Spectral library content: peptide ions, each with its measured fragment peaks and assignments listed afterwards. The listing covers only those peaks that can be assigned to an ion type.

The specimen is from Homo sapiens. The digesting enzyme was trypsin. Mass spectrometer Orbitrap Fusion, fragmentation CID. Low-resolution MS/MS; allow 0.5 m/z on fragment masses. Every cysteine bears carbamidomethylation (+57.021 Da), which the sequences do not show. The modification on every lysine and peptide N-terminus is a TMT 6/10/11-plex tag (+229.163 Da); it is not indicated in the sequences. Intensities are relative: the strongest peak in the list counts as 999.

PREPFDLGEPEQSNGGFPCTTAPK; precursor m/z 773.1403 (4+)
376.25 45 y(1)
473.33 999 y(2)
474.38 187 y(2) M+1
502.50 241 y(7)^2
544.30 93 y(3)
545.26 28 y(3) M+1
636.30 179 b(9)^2
813.16 61 b(12)^2
970.93 147 b(16)^2
Posterior probability: 0.99